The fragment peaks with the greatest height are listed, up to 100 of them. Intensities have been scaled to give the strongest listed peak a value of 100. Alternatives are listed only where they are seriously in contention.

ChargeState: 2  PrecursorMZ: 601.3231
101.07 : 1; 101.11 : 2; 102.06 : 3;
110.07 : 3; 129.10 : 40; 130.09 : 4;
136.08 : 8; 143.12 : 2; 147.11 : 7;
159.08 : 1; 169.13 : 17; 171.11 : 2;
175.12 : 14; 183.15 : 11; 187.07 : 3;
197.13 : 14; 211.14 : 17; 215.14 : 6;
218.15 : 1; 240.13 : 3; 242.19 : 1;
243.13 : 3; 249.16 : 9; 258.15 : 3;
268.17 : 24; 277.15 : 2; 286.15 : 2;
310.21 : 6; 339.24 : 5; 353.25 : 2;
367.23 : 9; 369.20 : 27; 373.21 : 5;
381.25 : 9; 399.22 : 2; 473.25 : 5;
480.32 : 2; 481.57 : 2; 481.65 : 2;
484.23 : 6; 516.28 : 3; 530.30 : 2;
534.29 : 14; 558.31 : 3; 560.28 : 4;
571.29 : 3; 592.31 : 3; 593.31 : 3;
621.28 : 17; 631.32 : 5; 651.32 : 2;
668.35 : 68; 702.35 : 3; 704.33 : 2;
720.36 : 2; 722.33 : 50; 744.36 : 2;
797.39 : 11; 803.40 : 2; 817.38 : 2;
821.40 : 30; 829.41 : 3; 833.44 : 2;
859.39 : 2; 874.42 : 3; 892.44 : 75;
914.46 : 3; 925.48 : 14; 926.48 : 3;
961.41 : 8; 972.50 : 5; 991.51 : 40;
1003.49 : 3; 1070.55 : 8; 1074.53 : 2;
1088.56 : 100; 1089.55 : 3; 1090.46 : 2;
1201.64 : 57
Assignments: Imm-H 110.07 | int(VA-CO) 143.12 | int(PV-CO) 169.13 | int(VA) 171.11 | y1 175.12 | a2 183.15 | int(PV) 197.13 | b2 211.14 | int(PVA) 268.17 | b3 310.21 | a4 353.25 | int(PVAV) 367.23 | y3 369.20 | b4 381.25 | b5 480.32 | y4 484.23 | y5 621.28 | y6 722.33 | y7 821.40 | y8-H2O 874.42 | y8 892.44 | y9 991.51 | y10-H2O 1070.55 | y10 1088.56 | parent 1201.64
Candidate: IPVAVTHDGHR
Probability: 99%
Next best: none
PTMs: none | Error: -3.9 ppm | Share of listed intensity explained: 64% | Source protein: 40S ribosomal protein S4 (Tb11.02.1085, Q386F2) | Position in protein: 133-143 | Protein's organism: Trypanosoma brucei | Precursor neutral mass: 1200.632 Da | Order not shown by the fragments: G9-H10

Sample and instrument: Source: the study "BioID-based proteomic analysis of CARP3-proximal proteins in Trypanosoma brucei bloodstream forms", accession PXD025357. organism=Trypanosoma brucei. Experimental condition: material: cells; time: bloodstream form. Cleavage enzyme: trypsin. Spectrometer: Q Exactive. Processing: isotope clusters collapsed and converted to charge 1; other peaks left as measured.